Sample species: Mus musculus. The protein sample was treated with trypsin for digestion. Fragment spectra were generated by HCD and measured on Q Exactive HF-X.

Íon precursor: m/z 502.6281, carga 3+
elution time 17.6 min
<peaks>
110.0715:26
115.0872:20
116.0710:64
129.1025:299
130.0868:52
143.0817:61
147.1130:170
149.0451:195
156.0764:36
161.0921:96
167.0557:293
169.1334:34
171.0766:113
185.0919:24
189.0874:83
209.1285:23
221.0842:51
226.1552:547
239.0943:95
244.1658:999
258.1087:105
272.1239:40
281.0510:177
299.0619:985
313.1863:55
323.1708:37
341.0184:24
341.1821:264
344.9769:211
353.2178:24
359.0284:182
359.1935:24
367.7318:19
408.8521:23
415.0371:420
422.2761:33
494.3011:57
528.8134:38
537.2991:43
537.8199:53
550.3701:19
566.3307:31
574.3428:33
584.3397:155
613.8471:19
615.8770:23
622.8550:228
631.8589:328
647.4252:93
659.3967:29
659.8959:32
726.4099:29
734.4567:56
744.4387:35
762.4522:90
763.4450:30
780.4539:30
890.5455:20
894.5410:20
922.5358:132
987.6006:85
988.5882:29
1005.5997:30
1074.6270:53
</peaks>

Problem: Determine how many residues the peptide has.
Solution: 14 residues in total.

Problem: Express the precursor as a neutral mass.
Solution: The m/z less the proton mass (1.00728), all multiplied by 3, is 1504.862 Da.

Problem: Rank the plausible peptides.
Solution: STSPKPKPVPKDPK
Estimated probability: 99%
Runners-up: none in contention

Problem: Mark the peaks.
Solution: 129.1025 [y1-H2O] | 130.0868 [y1-NH3] | 147.1130 [y1] | 161.0921 [a2] | 171.0766 [b2-H2O] | 185.0919 [int SP] | 189.0874 [b2] | 226.1552 [y2-H2O] | 244.1658 [y2] | 258.1087 [b3-H2O] | 313.1863 [int SPK] | 341.1821 [y3-H2O] | 359.1935 [y3] | 422.2761 [int PKPV] | 494.3011 [y9-H2O^2] | 537.2991 [int PVPKD] | 566.3307 [y5-H2O] | 574.3428 [b11^2] | 584.3397 [y5] | 615.8770 [y11^2] | 622.8550 [b12-H2O^2] | 631.8589 [b12^2] | 647.4252 [int PKPKPV] | 659.3967 [y12^2] | 659.8959 [y12^2 13C] | 726.4099 [b7] | 762.4522 [y7-H2O] | 763.4450 [y7-NH3] | 780.4539 [y7] | 890.5455 [y8-H2O] | 894.5410 [a9] | 922.5358 [b9] | 987.6006 [y9-H2O] | 988.5882 [y9-NH3] | 1005.5997 [y9]

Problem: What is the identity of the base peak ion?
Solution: Peak m/z 244.1658 -> y2: the last 2 residues (PK), charge 1+.

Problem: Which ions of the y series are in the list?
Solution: y1, y2, y3, y5, y7, y9, y11 and y12.

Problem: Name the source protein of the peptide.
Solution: E3 ubiquitin-protein ligase MYCBP2 (Mycbp2, Q7TPH6), residues 2968 to 2981.

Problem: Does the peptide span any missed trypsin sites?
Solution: 1 (after K11).